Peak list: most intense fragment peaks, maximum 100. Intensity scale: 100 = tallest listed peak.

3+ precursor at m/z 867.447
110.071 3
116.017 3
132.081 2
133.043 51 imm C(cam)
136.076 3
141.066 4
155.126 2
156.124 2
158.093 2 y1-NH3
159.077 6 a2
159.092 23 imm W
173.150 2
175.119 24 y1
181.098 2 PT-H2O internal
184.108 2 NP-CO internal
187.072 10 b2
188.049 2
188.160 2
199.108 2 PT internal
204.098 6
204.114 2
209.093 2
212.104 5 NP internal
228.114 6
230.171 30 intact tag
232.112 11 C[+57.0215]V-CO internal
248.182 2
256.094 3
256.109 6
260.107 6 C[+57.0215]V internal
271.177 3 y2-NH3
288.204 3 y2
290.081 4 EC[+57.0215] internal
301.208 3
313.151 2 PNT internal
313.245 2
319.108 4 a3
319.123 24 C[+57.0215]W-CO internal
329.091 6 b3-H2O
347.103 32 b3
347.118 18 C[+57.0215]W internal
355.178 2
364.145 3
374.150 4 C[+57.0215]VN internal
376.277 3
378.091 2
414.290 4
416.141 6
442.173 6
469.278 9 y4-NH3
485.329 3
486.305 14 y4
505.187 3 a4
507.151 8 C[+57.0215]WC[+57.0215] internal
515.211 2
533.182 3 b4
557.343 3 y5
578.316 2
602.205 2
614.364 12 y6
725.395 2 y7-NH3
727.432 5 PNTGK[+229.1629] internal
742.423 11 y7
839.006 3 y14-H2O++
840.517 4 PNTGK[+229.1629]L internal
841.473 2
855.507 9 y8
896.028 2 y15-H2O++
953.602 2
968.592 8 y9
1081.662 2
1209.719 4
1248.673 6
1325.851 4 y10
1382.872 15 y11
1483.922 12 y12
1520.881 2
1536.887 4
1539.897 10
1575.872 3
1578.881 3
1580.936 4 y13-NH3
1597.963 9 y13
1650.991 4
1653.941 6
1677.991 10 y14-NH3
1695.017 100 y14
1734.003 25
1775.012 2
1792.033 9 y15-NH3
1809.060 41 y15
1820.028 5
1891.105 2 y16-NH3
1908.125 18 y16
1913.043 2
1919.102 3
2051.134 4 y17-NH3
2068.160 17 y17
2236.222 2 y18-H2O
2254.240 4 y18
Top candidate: GEC[+57.0215]WC[+57.0215]VNPNTGK[+229.1629]LIQGAPTIR
Match confidence: 99%
Close rivals: none
Modified residues: carbamidomethylation on C3, carbamidomethylation on C5 and a TMT 6/10/11-plex tag on K12; Molecular formula: C109[13C]4H183N32[15N]O33S2; Share of listed intensity explained: 78%; Protein's organism: Homo sapiens

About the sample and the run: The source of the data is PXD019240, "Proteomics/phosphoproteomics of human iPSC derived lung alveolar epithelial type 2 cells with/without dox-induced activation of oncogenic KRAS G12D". The sample originates from Homo sapiens. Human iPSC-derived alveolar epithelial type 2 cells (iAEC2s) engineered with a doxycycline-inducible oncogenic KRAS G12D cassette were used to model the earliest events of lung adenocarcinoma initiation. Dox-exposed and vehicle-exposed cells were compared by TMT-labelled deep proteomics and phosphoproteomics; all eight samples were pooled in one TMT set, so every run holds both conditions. The sample: strain: iPSC line with NKX2-1 GFP and SFTPC tdTomato reporters; material: iPSC-derived alveolar epithelial type 2 cells; genotype: doxycycline-inducible KRAS G12D in AAVS1; extract: whole proteome; tmt mix: doxycycline vs vehicle. The protein sample was treated with trypsin for digestion. Spectra were acquired on Q Exactive HF-X. Processing: isotope clusters collapsed and converted to charge 1; other peaks left as measured.